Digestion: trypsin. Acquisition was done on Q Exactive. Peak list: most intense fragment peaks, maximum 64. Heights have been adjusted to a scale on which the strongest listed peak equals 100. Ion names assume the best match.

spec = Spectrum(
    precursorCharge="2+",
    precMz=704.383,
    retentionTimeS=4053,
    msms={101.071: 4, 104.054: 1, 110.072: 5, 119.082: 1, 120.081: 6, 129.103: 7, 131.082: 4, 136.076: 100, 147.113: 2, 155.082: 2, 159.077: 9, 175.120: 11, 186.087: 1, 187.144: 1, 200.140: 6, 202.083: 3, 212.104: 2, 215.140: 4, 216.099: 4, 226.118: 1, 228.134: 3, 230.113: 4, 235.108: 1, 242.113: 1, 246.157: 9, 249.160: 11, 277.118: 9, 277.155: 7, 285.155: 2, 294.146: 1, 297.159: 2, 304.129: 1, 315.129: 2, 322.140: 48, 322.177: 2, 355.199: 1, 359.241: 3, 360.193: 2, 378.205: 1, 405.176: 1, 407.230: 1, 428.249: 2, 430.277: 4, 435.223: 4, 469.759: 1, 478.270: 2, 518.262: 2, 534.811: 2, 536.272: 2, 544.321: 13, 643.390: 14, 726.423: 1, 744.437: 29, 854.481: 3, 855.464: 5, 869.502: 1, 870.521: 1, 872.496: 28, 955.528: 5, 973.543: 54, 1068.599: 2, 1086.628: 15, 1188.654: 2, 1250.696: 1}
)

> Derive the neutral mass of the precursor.
Computed: 1406.751 Da. Method: (m/z − 1.00728) × 2.

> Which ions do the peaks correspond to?
m/z 136.076: immonium Y
m/z 973.543: y(9)
m/z 322.140: b(3)
m/z 744.437: y(7)
m/z 872.496: y(8)
m/z 1086.628: y(10)
m/z 643.390: y(6)
m/z 544.321: y(5)
m/z 175.120: y(1)
m/z 249.160: internal YL-CO
m/z 246.157: y(2)
m/z 159.077: b(2)
m/z 277.155: internal YL
m/z 855.464: y(8)-NH3
m/z 955.528: y(9)-H2O
m/z 230.113: internal TQ
m/z 131.082: a(2)
m/z 215.140: internal LT
m/z 430.277: y(4)
m/z 435.223: b(4)
m/z 101.071: immonium Q
m/z 854.481: y(8)-H2O
m/z 359.241: y(3)
m/z 536.272: b(5)
m/z 478.270: y(9)-H2O 2+
m/z 360.193: internal YLT-H2O
m/z 534.811: y(10)-H2O 2+
m/z 285.155: internal VNA
m/z 518.262: b(5)-H2O
m/z 212.104: internal TQ-H2O
m/z 407.230: a(4)
m/z 304.129: b(3)-H2O
m/z 187.144: internal LT-CO
m/z 235.108: internal AY
m/z 186.087: internal NA
m/z 726.423: y(7)-H2O
m/z 378.205: internal YLT
m/z 294.146: a(3)

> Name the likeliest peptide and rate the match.
SAYLTQTVNALAR [very strong]

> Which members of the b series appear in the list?
b2, b3, b4 and b5.

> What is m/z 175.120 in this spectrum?
m/z 175.120 = y(1); the last residue (R), charge 1+.